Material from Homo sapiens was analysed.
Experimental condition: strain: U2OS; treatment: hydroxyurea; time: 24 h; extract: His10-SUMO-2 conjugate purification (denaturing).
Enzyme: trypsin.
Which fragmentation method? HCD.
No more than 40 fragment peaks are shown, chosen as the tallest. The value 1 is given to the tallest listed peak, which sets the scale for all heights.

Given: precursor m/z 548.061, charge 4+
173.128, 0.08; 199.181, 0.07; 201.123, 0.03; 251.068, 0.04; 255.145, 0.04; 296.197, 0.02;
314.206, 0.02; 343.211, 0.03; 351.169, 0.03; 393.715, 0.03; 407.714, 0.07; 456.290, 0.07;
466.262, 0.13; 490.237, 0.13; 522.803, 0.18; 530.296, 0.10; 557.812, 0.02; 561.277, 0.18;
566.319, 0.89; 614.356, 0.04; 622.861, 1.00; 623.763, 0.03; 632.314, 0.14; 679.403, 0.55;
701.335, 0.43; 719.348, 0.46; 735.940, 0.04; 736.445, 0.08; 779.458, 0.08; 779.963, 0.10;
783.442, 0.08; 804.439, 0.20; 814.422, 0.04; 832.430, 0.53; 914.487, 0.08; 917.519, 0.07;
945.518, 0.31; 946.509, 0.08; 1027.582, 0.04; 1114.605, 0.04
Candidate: RFADAASLLLSLMTSRIAPR
Probability correct: 0.99
Next best: none
PTMs: none
Chemical formula: C96H165N29O27S
Intensity explained: 93%
Order taken from the database: R1-D4, M13-R16, A18-R20
Peak annotations:
173.128  internal SL-CO
201.123  internal SL
255.145  y2-NH3+
296.197  internal SLL-H2O
314.206  internal SLL
343.211  y3+
351.169  b7-H2O++
407.714  b8-H2O++
456.290  y4+
466.262  y8++
490.237  b4+
522.803  y9++
557.812  y10-NH3++
561.277  b5+
566.319  y10++
622.861  y11++
632.314  b6+
679.403  y12++
701.335  b7-H2O+
719.348  b7+
735.940  y13++
779.458  y14++
779.963  y14++ M+1
783.442  y7-NH3+
804.439  a8+
814.422  b8-H2O+
832.430  b8+
914.487  y8-NH3+
917.519  a9+
945.518  b9+
1027.582  y9-NH3+
1114.605  y10-NH3+